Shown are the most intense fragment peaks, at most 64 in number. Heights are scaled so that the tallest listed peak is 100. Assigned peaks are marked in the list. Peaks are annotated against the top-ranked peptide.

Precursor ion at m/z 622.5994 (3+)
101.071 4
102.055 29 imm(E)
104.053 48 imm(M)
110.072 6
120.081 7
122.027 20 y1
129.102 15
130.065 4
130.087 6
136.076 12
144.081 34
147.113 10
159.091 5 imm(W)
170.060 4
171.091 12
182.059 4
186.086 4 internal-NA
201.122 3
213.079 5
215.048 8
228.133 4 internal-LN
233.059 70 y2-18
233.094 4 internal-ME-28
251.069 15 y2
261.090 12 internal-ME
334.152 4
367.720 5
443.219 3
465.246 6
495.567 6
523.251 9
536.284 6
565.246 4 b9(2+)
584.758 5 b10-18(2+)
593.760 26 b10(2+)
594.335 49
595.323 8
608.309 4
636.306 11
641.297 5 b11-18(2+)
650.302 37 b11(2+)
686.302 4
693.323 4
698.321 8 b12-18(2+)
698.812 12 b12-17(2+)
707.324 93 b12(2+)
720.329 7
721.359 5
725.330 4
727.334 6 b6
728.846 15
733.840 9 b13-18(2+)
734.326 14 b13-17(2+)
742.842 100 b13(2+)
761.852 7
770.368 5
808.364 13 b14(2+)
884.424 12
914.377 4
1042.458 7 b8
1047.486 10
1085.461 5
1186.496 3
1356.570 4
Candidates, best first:
- KPDRDDWESGLNAMEC, almost certain
Theoretical neutral mass: 1864.7720 Da
Precursor error: +2.3 ppm
Matched intensity: 62%
Taxon: Mus musculus
Termini: one end was not made by the enzyme
Order not fixed by the main ion series: K1-D6, W7-E8

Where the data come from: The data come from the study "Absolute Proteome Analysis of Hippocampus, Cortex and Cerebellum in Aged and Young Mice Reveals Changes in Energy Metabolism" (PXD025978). Species: Mus musculus. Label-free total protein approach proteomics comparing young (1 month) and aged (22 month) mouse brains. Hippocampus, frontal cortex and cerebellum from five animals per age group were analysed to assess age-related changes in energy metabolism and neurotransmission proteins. Sample details: strain: C57BL/10J; extract: SDS lysate, MED FASP LysC and trypsin digest. Enzyme: trypsin. Peptides were fragmented with HCD and the spectra were recorded on Q Exactive HF.